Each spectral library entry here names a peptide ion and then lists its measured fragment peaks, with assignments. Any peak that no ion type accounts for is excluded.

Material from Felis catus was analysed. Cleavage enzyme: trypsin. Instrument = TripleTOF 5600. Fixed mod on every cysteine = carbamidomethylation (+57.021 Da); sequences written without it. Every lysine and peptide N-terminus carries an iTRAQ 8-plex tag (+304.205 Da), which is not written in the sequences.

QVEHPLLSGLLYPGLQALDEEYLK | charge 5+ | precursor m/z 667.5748
<peaks>
136.0757 (I=100) imm Y
451.3174 (I=84) y1
1265.7026 (I=56) b9
1247.7081 (I=34) b9-H2O
1378.7815 (I=33) b10
1008.5770 (I=33) b6
798.4408 (I=32) b4
980.5849 (I=31) a6
564.4022 (I=29) y2
396.2272 (I=23) int(PGLQ)
155.0820 (I=22) int(PG)
1121.6636 (I=21) b7
1350.7948 (I=21) a10
268.1655 (I=19) int(PGL)
433.2664 (I=16) b1
895.4894 (I=15) b5
532.3322 (I=11) b2
1190.6740 (I=10) b8-H2O
110.0724 (I=10) imm H
245.0785 (I=9) int(DE)
727.4734 (I=9) y3
211.1445 (I=9) int(PL)
689.9125 (I=9) b10++
183.1488 (I=8) int(PL-CO)
746.4537 (I=7) b11++
305.2131 (I=7) whole tag
504.3416 (I=6) a2
229.1205 (I=5) int(VE)
1208.7172 (I=5) b8
258.1432 (I=5) int(LSG)
217.0833 (I=5) int(DE-CO)
313.1880 (I=5) int(LQA)
</peaks>
Posterior probability: 99%

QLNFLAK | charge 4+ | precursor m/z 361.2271
<peaks>
433.2674 (I=100) b1
305.2104 (I=89) whole tag
451.3145 (I=59) y1
522.3482 (I=35) y2
660.3935 (I=29) b3
546.3481 (I=19) b2
405.2732 (I=12) a1
375.2026 (I=6) int(LNF)
518.3592 (I=6) a2
</peaks>
Posterior probability: 98%

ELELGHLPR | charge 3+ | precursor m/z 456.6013
<peaks>
434.2524 (I=100) b1
579.3365 (I=50) y5
110.0733 (I=44) imm H
175.1204 (I=41) y1
676.3783 (I=37) b3
305.2122 (I=34) whole tag
308.1713 (I=30) int(LGH)
272.1713 (I=29) y2
255.1445 (I=20) y2-NH3
547.3488 (I=19) b2
385.2500 (I=19) y3
692.4114 (I=13) y6
406.2617 (I=12) a1
290.1671 (I=11) y5++
648.3831 (I=10) a3
522.3220 (I=6) y4
</peaks>
Posterior probability: 99%

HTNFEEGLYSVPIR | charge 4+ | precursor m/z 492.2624
<peaks>
136.0750 (I=100) imm Y
385.2574 (I=81) y3
175.1184 (I=38) y1
571.3607 (I=35) y5
305.2113 (I=30) whole tag
368.2278 (I=23) y3-NH3
1119.5387 (I=18) b7
110.0701 (I=18) imm H
442.2642 (I=17) b1
804.4279 (I=17) b4
484.3233 (I=16) y4
734.4229 (I=14) y6
933.4711 (I=13) b5
639.3438 (I=13) b3-H2O
288.2023 (I=10) y2
657.3612 (I=9) b3
272.1649 (I=9) b2++
158.0924 (I=8) y1-NH3
414.2786 (I=8) a1
</peaks>
Posterior probability: 99%